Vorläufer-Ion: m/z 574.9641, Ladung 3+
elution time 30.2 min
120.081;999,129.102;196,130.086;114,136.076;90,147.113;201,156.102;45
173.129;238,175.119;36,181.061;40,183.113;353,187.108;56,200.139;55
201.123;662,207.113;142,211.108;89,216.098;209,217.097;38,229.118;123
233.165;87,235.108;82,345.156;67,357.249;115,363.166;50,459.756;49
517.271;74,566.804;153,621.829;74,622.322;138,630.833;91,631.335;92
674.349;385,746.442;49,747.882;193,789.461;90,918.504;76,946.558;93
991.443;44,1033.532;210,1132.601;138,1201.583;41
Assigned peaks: 120.081 is Imm-F; 201.123 is a2+; 674.349 is y11++; 1033.532 is y8+; 216.098 is SQ internal; 147.113 is y1+; 129.102 is y1-H2O+; 747.882 is y12++; 566.804 is y9++; 207.113 is FS-CO internal; 1132.601 is y9+; 622.322 is y10-NH3++; 229.118 is b2+; 357.249 is y3+; 130.086 is y1-NH3+; 631.335 is y10++ M+1; 630.833 is y10++; 789.461 is y6+; 211.108 is b2-H2O+; 235.108 is FS internal; 918.504 is y7+; 517.271 is y8++; 621.829 is y10-H2O++; 345.156 is FSQ-H2O internal; 363.166 is FSQ internal; 459.756 is y7++; 217.097 is FS-H2O internal
Proposed sequence: EVFSQVDEFREPLK - 99%
Modifications: none; Chemical formula: C78H119N19O25; Calculated monoisotopic mass: 1721.8625 Da; Explained intensity: 80%; Backbone bonds with an ion: 9 of 13; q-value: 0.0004; Precursor neutral mass: 1721.870 Da

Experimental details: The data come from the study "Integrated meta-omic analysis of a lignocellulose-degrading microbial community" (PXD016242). Conditions of this sample: organism: SEM1b microbial consortium (Ruminiclostridium thermocellum, Coprothermobacter proteolyticus, Methanothermobacter thermautotrophicus and others); material: cells from culture; medium: spruce cellulose medium; time: 38 h. Digestion enzyme: trypsin. Note that the data were acquired on Q Exactive with HCD fragmentation.